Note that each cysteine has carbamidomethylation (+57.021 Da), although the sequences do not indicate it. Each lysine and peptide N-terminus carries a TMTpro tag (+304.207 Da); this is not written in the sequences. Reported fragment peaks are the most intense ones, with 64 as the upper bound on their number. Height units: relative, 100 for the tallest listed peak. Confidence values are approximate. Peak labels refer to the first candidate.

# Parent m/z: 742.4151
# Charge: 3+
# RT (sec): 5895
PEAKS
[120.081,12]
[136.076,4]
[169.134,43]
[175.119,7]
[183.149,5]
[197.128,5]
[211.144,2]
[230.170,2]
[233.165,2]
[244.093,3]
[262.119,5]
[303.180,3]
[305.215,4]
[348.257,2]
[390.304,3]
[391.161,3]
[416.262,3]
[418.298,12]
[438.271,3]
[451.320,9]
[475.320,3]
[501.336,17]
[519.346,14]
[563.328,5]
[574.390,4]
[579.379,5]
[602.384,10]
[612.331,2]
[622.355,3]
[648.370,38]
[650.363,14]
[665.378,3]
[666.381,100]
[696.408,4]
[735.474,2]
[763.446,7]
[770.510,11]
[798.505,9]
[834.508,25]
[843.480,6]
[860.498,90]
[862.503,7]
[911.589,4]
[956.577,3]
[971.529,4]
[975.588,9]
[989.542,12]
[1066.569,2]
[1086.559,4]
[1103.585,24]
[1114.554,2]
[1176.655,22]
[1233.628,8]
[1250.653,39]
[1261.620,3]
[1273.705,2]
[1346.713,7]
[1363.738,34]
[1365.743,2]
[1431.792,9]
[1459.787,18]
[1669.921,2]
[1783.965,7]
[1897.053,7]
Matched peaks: 666.381 = b3, 860.498 = y7, 169.134 = int PV-CO, 1250.653 = y10, 648.370 = b3-H2O, 1363.738 = y11, 834.508 = a5, 1103.585 = y9, 501.336 = b2-H2O, 650.363 = y5, 519.346 = b2, 120.081 = imm F, 418.298 = b1, 989.542 = y8, 602.384 = b3-CH4SO, 975.588 = b6, 798.505 = b5-CH4SO, 1233.628 = y10-NH3, 862.503 = b5, 175.119 = y1, 1346.713 = y11-NH3, 843.480 = y7-NH3, 197.128 = int PV, 563.328 = y4, 262.119 = int FN, 183.149 = int PL-CO, 911.589 = b6-CH4SO, 1086.559 = y9-NH3, 305.215 = whole tag, 971.529 = y8-H2O, 303.180 = y2, 244.093 = int NE, 390.304 = a1, 391.161 = int FNE, 416.262 = y3, 211.144 = int PL, 1365.743 = b9
Proposed peptide: ITM(+15.99)PVIFNEPLSFLQR, probability 0.99
Modified residues: oxidation on M3
Calculated mass: 2224.2251 Da
Mass error: -0.7 ppm
Explained intensity: 80%
Bond coverage: 13 of 15
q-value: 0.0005
Species: Rattus norvegicus
Order not shown by the fragments: P4-V5, P10-L11

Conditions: The sample was obtained from Rattus norvegicus. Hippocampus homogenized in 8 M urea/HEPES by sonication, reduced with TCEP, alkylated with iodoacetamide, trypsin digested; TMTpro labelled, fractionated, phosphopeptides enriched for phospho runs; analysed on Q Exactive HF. Sample conditions: material: hippocampus; time: aged (70 weeks old at start); tmt mix: ethanol gavage and water gavage rats; fraction: 5. The protease used was trypsin. The instrument in this experiment was Q Exactive HF.